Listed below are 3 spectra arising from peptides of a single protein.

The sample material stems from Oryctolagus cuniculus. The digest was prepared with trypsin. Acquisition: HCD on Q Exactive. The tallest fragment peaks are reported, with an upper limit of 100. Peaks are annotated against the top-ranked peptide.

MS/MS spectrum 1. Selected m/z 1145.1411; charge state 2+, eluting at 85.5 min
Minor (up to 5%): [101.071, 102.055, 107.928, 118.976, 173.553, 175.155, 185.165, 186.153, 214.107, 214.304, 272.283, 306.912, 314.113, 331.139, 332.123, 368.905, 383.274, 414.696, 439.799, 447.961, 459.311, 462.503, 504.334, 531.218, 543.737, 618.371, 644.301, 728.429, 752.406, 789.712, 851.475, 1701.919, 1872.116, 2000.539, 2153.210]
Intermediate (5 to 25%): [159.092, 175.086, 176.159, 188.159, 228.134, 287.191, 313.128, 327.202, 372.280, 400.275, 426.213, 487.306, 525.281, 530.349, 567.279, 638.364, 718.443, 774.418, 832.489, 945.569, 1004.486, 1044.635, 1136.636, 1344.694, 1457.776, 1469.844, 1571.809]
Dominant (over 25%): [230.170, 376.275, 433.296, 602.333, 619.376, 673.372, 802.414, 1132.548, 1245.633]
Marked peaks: 376.275 y1, 433.296 y2, 619.376 y3, 718.443 y4, 832.489 y5, 945.569 y6, 1044.635 y7, 287.191 b1, 400.275 b2, 487.306 b3, 602.333 b4, 673.372 b5, 802.414 b6, 1004.486 b7, 1132.548 b8, 1245.633 b9, 1344.694 b10, 1457.776 b11, 372.280 a2, 459.311 a3, 774.418 a6, 228.134 internal LN, 314.113 internal EW(ox)-H2O, 327.202 internal VLN, 331.139 internal W(ox)Q, 332.123 internal EW(ox), 531.218 internal AEW(ox)Q, 101.071 immonium Q, 102.055 immonium E, 159.092 immonium W, 230.170 cleaved tag
Ranking:
#1 (tmt)-GLSDAEW(ox)QLVLNVWGK(tmt) 0.90

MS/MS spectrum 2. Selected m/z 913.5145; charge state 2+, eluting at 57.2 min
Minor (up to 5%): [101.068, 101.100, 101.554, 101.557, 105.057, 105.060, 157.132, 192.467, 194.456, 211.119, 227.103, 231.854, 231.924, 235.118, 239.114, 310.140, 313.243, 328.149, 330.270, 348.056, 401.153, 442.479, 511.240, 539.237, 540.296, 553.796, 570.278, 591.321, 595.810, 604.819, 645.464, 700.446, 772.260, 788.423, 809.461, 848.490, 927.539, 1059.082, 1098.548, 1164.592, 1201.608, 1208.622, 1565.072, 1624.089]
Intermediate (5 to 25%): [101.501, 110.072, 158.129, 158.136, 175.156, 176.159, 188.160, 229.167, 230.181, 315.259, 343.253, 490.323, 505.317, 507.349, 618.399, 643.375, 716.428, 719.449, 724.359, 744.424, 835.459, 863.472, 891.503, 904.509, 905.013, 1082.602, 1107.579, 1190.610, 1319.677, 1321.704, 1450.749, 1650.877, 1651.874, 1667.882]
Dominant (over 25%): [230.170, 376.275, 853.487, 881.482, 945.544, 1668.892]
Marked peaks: 376.275 y1, 505.317 y2, 618.399 y3, 719.449 y4, 848.490 y5, 945.544 y6, 1082.602 y7, 343.253 b1, 490.323 b2, 643.375 b3, 744.424 b4, 881.482 b5, 1107.579 b7, 1208.622 b8, 604.819 b8(2+), 1321.704 b9, 1450.749 b10, 927.539 y6-H2O, 1319.677 y9-NH3, 863.472 b5-H2O, 1190.610 b8-H2O, 595.810 b8-H2O(2+), 315.259 a1, 716.428 a4, 853.487 a5, 904.509 prec-H2O(2+), 211.119 internal TH-CO, 227.103 internal PE, 235.118 internal HP, 239.114 internal TH, 310.140 internal PET-H2O, 328.149 internal PET, 539.237 internal FH(ox)TH, 570.278 internal PETLE, 110.072 immonium H, 230.170 cleaved tag, 905.013 prec-H2O(2+) iso1
Ranking:
#1 (tmt)-LFH(ox)THPETLEK(tmt) 0.90

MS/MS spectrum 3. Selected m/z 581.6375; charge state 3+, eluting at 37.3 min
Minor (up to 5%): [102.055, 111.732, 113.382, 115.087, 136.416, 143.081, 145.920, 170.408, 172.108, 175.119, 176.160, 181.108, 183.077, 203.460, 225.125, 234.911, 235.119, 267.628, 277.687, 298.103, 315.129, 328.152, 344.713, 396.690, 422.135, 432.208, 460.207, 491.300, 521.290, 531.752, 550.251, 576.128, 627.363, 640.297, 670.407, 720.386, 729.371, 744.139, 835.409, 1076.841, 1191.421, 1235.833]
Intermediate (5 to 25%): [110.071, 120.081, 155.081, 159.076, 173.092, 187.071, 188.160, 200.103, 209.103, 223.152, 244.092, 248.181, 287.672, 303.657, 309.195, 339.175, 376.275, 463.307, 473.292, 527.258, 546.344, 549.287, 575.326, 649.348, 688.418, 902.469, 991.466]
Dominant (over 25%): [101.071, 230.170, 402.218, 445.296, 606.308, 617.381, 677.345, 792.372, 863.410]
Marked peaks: 376.275 y1, 463.307 y2, 402.218 b2, 549.287 b3, 606.308 b4, 677.345 b5, 792.372 b6, 863.410 b7, 991.466 b8, 445.296 y2-H2O, 223.152 y2-H2O(2+), 546.344 y3-CH4SO, 617.381 y4-CH4SO, 688.418 y5-CH4SO, 521.290 a3, 649.348 a5, 835.409 a7, 115.087 internal AA-CO, 143.081 internal AA, 159.076 internal AD-CO, 172.108 internal AQ-CO, 187.071 internal AD, 200.103 internal AQ, 244.092 internal GAD, 315.129 internal DAQ, 101.071 immonium Q, 120.081 immonium F, 230.170 cleaved tag
Ranking:
#1 (tmt)-GDFGADAQAAM(ox)SK(tmt) 0.90

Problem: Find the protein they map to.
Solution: Myoglobin (MB, P02170).

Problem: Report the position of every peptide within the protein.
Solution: GLSDAEWQLVLNVWGK (2-17), LFHTHPETLEK (33-43), GDFGADAQAAMSK (122-134).

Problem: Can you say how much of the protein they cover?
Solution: 40 of its 154 residues (26%).